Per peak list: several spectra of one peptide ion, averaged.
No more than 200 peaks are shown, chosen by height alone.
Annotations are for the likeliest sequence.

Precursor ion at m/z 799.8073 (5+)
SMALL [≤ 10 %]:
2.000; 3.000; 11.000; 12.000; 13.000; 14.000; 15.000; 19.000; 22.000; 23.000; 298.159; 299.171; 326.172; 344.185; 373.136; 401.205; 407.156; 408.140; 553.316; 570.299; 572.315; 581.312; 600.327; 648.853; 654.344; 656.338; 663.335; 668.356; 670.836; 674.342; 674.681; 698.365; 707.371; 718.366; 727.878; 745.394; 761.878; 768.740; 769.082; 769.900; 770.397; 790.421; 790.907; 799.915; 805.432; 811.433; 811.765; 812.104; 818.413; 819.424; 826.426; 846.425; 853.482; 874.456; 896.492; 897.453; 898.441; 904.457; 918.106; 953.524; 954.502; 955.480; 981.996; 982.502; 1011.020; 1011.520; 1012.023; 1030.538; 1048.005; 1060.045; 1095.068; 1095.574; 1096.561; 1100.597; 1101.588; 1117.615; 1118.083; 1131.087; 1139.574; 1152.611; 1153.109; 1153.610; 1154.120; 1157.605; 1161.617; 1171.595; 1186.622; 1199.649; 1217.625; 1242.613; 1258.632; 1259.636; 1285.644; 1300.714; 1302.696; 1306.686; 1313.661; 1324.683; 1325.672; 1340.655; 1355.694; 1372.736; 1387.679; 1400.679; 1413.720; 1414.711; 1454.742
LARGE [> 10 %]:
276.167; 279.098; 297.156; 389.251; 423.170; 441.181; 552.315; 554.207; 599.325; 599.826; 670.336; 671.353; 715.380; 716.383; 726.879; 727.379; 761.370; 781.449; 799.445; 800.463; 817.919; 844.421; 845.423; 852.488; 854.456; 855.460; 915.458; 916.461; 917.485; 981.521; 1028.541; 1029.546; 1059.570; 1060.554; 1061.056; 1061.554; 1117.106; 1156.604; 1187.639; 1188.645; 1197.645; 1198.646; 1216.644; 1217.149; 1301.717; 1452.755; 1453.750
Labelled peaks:
ion	m/z
y_2	276.17
y_3	389.25
y_4	552.32
y_5	715.38
y_6	844.42
y_7	915.46
y_8	1028.54
y_9	1156.60
y_10	1285.64
y_11	1400.68
b_11	1161.62
b_11²⁺	581.31
b_12	1324.68
b_13	1452.76
b_13²⁺	726.88
b_18²⁺	1011.02
b_18³⁺	674.34
b_19²⁺	1060.55
b_19³⁺	707.37
b_20²⁺	1117.11
b_21²⁺	1152.61
b_21³⁺	768.74
b_22²⁺	1216.64
b_22³⁺	811.43
b_24²⁺	1355.69
y_7-H2O	897.45
y_7-NH3	898.44
y_9-NH3	1139.57
y_9-NH3²⁺	570.30
b_11-H2O²⁺	572.32
b_12-H2O	1306.69
b_12-NH3²⁺	654.34
b_13-NH3²⁺	718.37
int. YD	279.10
int. PLD	326.17
int. DEQ	373.14
int. QYD	407.16
int. YDE	408.14
int. PLDKDV	668.36
y_4 13C	553.32
b_18³⁺ 13C	674.68
y_5 13C	716.38
b_13²⁺ 13C	727.38
b_13²⁺ 13C2	727.88
b_21³⁺ 13C	769.08
b_22³⁺ 13C	811.77
b_22³⁺ 13C2	812.10
y_6 13C	845.42
y_6 13C2	846.43
y_7 13C	916.46
b_18²⁺ 13C	1011.52
b_18²⁺ 13C2	1012.02
y_8 13C	1029.55
y_8 13C2	1030.54
b_19²⁺ 13C	1061.06
b_19²⁺ 13C2	1061.55
b_20²⁺ 13C	1117.62
b_21²⁺ 13C	1153.11
b_21²⁺ 13C2	1153.61
b_21²⁺ 13C3	1154.12
y_9 13C	1157.61
b_22²⁺ 13C	1217.15
b_12 13C	1325.67
b_13 13C	1453.75
b_13 13C2	1454.74
First choice: LPASILVHENSYQPLDKDVLAQYDEQLAEYYLTR (confident)
PTMs: none
Molecular formula: C181H276N44O58
Theoretical neutral mass: 3994.0000 Da
Share of listed intensity explained: 54%
Residues the ladder does not order: L1-S11, P14-D18, T33-R34

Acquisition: Sample: Escherichia coli. Peptide fragmentation: HCD.